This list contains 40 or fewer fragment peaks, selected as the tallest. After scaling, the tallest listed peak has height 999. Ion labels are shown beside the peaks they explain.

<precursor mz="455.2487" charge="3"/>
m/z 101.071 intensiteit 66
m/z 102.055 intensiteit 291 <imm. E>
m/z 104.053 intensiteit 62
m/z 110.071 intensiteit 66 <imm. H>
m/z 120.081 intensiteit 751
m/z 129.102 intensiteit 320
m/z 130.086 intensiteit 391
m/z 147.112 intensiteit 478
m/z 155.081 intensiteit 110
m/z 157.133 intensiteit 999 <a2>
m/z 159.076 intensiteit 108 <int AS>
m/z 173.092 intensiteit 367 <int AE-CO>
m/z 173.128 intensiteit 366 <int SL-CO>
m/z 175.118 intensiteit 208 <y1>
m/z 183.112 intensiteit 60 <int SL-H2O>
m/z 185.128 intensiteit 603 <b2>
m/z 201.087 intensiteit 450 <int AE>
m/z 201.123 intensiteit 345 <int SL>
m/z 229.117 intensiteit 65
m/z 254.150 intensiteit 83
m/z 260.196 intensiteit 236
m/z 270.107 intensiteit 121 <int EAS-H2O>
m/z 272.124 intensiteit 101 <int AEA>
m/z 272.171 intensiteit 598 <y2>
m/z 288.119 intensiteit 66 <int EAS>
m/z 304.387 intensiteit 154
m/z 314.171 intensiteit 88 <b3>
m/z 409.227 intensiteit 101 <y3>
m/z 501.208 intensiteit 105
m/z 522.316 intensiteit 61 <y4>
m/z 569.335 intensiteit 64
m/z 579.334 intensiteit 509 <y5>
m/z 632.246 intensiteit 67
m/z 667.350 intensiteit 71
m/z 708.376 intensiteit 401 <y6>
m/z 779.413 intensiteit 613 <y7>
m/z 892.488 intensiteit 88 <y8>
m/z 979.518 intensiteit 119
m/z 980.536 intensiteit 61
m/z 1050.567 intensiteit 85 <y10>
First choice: LAEASLAEGLHPR (confidence 99%)
Modified residues: none; Theoretical neutral mass: 1362.7256 Da; Error: -0.9 ppm; Matched intensity: 68%; Precursor neutral mass: 1362.724 Da; Order taken from the database: L1-A2, A4-S5

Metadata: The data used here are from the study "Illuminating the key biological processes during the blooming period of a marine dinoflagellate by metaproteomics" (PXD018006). organism=Prorocentrum donghaiense. Experimental condition: material: cells (field phytoplankton); setting: coastal sea, dinoflagellate bloom area; extract: tryptic peptides, high-pH reversed-phase fraction. Digestion protease: trypsin. Instrument and fragmentation method: Q Exactive HF, HCD.